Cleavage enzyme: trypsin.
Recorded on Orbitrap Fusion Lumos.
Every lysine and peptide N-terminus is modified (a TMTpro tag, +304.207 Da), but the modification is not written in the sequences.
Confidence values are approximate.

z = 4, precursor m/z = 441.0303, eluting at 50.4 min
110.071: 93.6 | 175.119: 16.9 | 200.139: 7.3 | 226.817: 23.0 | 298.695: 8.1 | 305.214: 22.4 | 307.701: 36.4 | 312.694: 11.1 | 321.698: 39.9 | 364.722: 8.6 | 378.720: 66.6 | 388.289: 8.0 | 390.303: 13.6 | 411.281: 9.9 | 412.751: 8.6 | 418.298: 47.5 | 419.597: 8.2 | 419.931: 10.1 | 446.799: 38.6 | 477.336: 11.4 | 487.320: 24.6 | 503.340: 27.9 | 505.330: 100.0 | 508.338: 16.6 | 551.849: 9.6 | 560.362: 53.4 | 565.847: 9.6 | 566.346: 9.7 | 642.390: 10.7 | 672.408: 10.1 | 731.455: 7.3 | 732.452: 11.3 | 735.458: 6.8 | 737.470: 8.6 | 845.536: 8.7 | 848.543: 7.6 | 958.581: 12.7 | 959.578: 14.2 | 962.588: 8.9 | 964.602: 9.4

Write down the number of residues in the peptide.
Length: 10 residues.

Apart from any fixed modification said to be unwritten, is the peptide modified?
No modification to report.

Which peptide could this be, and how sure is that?
LSHNIATLKR (0.99)

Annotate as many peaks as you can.
b2 at 505.330 | imm H at 110.071 | b4^2+ at 378.720 | y7^2+ at 560.362 | b1 at 418.298 | b3^2+ at 321.698 | y5^2+ at 446.799 | y6^2+ at 503.340 | b2-H2O at 487.320 | cleaved tag at 305.214 | y1 at 175.119 | a1 at 390.303 | a2 at 477.336 | b3-H2O^2+ at 312.694 | b3 at 642.390 | y8^3+ iso1 at 419.931 | y9^2+ at 672.408 | y4^2+ at 411.281 | y7-NH3^2+ at 551.849 | y8^3+ at 419.597

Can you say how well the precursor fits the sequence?
The deviation from the calculated m/z of 441.0302 is +0.2 ppm.

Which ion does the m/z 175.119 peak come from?
m/z 175.119 = y1; the last residue (R), charge 1+.

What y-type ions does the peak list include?
y1, y4, y5, y6, y7, y8 and y9.